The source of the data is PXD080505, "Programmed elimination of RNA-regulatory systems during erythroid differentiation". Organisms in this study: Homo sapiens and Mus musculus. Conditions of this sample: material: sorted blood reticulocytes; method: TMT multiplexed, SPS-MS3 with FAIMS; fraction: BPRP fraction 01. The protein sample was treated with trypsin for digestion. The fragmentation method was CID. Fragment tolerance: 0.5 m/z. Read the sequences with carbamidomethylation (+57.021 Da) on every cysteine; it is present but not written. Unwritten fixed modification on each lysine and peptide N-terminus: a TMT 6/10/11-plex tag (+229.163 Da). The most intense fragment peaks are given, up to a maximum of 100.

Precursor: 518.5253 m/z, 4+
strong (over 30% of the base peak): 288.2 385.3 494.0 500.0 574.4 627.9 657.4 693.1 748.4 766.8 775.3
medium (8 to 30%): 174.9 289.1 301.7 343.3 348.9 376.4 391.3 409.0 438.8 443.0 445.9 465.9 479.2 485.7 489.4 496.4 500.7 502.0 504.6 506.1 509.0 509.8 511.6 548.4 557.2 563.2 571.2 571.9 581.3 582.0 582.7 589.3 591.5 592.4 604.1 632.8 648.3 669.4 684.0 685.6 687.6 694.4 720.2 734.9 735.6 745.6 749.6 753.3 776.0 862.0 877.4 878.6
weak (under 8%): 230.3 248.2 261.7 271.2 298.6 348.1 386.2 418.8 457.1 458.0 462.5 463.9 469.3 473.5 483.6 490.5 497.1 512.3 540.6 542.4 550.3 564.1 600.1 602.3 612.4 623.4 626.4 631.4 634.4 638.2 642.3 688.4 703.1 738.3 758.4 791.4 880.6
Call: AASDIAMTELPPTHPIR and a sodium ion in place of a proton (+21.982 Da), position not fixed by the fragments, 0.90
Precursor neutral mass: 2070.072 Da
Fragment annotation: {"y2": 288.2, "y3": 385.3, "y5": 623.4, "y6": 720.2, "y8(2+)": 465.9, "y11(2+)": 657.4, "y12(2+)": 693.1, "y13(3+)": 500.0, "b4": 574.4, "b6": 758.4, "b9(2+)": 571.2, "b10(2+)": 627.9, "b13(2+)": 775.3, "y2-NH3": 271.2, "b5-H2O": 669.4, "y3 isotope": 386.2}